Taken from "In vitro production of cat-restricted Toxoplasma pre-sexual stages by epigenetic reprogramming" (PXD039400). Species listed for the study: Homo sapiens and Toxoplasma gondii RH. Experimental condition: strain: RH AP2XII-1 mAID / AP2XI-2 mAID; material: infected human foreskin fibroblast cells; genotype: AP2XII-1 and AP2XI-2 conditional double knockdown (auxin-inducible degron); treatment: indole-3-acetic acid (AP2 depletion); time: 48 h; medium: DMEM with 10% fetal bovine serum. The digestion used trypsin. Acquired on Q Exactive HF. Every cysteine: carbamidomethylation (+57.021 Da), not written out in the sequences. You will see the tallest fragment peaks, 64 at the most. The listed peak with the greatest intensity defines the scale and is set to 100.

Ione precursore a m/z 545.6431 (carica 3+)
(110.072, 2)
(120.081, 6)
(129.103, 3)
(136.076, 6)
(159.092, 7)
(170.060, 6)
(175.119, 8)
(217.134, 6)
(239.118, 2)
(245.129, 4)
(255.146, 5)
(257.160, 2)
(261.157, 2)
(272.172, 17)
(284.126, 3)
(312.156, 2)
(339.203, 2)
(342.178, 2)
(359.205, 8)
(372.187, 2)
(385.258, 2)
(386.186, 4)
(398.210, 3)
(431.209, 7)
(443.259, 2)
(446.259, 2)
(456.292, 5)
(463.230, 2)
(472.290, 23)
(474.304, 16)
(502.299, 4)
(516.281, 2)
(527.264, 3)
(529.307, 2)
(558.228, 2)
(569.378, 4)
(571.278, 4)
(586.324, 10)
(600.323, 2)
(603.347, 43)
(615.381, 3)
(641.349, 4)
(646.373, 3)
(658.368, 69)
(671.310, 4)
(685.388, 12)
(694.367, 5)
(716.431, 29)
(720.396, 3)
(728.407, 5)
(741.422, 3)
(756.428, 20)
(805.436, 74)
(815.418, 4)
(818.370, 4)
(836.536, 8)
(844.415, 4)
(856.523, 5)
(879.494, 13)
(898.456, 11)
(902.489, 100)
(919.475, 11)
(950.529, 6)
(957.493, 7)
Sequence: KSAELGVAYIESLVR [0.99]
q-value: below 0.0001
Neutral mass: 1633.907 Da
Order not shown by the fragments: K1-G6, S12-V14
Labelled peaks:
(110.072, 2) "unknown"
(120.081, 6) "unknown"
(129.103, 3) "unknown"
(136.076, 6) "immonium Y"
(159.092, 7) "unknown"
(170.060, 6) "unknown"
(175.119, 8) "y1"
(217.134, 6) "unknown"
(239.118, 2) "unknown"
(245.129, 4) "unknown"
(255.146, 5) "unknown"
(257.160, 2) "y2-17"
(261.157, 2) "unknown"
(272.172, 17) "unknown"
(284.126, 3) "unknown"
(312.156, 2) "unknown"
(339.203, 2) "unknown"
(342.178, 2) "unknown"
(359.205, 8) "unknown"
(372.187, 2) "unknown"
(385.258, 2) "unknown"
(386.186, 4) "unknown"
(398.210, 3) "unknown"
(431.209, 7) "unknown"
(443.259, 2) "unknown"
(446.259, 2) "unknown"
(456.292, 5) "y4-18"
(463.230, 2) "unknown"
(472.290, 23) "unknown"
(474.304, 16) "y4"
(502.299, 4) "unknown"
(516.281, 2) "unknown"
(527.264, 3) "unknown"
(529.307, 2) "unknown"
(558.228, 2) "unknown"
(569.378, 4) "unknown"
(571.278, 4) "unknown"
(586.324, 10) "b6"
(600.323, 2) "unknown"
(603.347, 43) "y5"
(615.381, 3) "unknown"
(641.349, 4) "unknown"
(646.373, 3) "unknown"
(658.368, 69) "unknown"
(671.310, 4) "unknown"
(685.388, 12) "b7"
(694.367, 5) "unknown"
(716.431, 29) "y6"
(720.396, 3) "unknown"
(728.407, 5) "unknown"
(741.422, 3) "unknown"
(756.428, 20) "b8"
(805.436, 74) "unknown"
(815.418, 4) "unknown"
(818.370, 4) "unknown"
(836.536, 8) "unknown"
(844.415, 4) "unknown"
(856.523, 5) "unknown"
(879.494, 13) "y7"
(898.456, 11) "unknown"
(902.489, 100) "unknown"
(919.475, 11) "unknown"
(950.529, 6) "y8"
(957.493, 7) "unknown"